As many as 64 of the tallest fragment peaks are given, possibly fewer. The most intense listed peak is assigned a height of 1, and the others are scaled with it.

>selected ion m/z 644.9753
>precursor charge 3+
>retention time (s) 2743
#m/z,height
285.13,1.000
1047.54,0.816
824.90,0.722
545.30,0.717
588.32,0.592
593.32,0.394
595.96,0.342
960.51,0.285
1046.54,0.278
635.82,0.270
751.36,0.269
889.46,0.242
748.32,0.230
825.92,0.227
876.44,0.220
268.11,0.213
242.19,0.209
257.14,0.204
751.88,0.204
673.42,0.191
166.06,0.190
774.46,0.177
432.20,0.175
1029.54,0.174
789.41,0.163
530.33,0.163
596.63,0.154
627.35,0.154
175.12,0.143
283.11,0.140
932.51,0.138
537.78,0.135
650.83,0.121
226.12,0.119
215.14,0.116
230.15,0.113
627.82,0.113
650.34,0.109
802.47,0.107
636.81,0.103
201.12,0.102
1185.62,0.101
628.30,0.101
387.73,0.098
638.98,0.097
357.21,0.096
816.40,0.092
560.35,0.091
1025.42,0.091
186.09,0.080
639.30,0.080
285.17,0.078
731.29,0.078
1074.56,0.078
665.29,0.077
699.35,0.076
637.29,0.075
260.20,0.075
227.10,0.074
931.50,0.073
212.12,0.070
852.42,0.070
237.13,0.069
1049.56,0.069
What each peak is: 175.12 y1 +R, 545.30 y5, 774.46 y7 +TK, 387.73 y7++, 889.46 y8 +D, 960.51 y9 +A, 1185.62 y11 +PQ, 593.32 y11++, 650.34 y12++ +N, 751.36 y14++ +SD, 824.90 y15++ +F, 595.96 y16+++ +H, 285.13 b2 +FH, 432.20 b3 +F, 748.32 b6 +SDN, 699.35 y13-NH3++, 257.14 a2, 638.98 precursor-H2O+++, 639.30 precursor-NH3+++, 226.12 internal-PQ, 230.15 internal-TK
Hits:
- FHFSDNPQADTKPVSSR, firm
Elemental formula: C84H125N25O28; Monoisotopic mass: 1931.9126 Da; Precursor mass error: -4.4 ppm; Explained intensity: 46%; Bonds covered: 10 of 16; Precursor neutral mass: 1931.904 Da; Stretches of unproven order: S4-D5, P7-Q8, T11-K12, P13-S16

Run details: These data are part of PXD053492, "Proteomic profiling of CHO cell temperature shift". The sample was prepared from Cricetulus griseus. Experimental condition: strain: CHO-K1 (monoclonal antibody producing); material: cells; medium: SFM-II; treatment: 37 °C (no shift). Protein digestion was performed with trypsin. Fragment spectra were generated by HCD and measured on Orbitrap Eclipse.